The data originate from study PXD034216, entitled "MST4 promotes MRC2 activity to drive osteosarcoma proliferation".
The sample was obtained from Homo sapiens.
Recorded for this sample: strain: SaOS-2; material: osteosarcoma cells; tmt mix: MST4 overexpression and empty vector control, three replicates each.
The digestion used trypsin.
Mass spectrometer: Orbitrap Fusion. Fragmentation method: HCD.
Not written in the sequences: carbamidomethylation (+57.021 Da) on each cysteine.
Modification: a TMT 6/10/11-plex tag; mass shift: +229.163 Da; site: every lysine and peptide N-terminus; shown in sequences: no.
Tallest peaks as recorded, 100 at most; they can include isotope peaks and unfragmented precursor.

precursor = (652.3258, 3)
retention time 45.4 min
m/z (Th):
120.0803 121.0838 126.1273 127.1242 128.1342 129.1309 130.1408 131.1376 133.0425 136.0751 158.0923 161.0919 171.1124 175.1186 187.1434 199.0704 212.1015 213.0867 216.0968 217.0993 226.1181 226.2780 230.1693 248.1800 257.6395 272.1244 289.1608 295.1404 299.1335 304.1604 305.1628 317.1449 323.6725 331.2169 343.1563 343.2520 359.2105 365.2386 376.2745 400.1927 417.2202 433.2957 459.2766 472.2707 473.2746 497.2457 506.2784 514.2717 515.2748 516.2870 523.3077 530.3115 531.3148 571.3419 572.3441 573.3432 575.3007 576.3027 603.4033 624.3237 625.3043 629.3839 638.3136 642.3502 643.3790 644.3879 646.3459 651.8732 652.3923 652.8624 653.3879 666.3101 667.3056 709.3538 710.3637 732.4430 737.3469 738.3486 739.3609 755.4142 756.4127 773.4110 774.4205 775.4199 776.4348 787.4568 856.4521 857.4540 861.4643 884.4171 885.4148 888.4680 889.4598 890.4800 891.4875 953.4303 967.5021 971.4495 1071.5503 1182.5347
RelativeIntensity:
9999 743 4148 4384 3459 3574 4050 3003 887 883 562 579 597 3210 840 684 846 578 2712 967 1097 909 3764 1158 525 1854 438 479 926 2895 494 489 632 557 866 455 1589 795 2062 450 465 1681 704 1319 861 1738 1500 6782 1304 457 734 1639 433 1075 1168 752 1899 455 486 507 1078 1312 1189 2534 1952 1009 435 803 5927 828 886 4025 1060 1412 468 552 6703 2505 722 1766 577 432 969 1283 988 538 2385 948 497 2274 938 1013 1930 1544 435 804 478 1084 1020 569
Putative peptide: EFCAFSQTLQPQNR, confident
PTMs: only the fixed ones; Formula: C82[13C]4H132N23[15N]O26S; Share of listed intensity explained: 59%; Bond coverage: 11 of 13; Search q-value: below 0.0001; Precursor neutral mass: 1953.956 Da
Peak identities: y1 at 175.1186, y2 at 289.1608, y3 at 417.2202, y4 at 514.2717, y4++ at 257.6395, y6 at 755.4142, y9 at 1071.5503, b1 at 359.2105, b2 at 506.2784, b3 at 666.3101, b4 at 737.3469, b5 at 884.4171, b6 at 971.4495, y1-NH3 at 158.0923, y3-NH3 at 400.1927, y4-NH3 at 497.2457, y5-NH3 at 625.3043, b6-H2O at 953.4303, b8-H2O at 1182.5347, a1 at 331.2169, a3 at 638.3136, a4 at 709.3538, internal SQ at 216.0968, internal QP at 226.1181, internal SQT-H2O at 299.1335, internal SQT at 317.1449, immonium F at 120.0803, immonium C(cam) at 133.0425, intact tag at 230.1693, reporter ion at 126.1273, reporter ion at 127.1242, reporter ion at 128.1342, reporter ion at 129.1309, reporter ion at 130.1408, reporter ion at 131.1376, immonium F isotope at 121.0838, internal SQ isotope at 217.0993, y4 isotope at 515.2748, a4 isotope at 710.3637, b4 isotope at 738.3486, y6 isotope at 756.4127, b5 isotope at 885.4148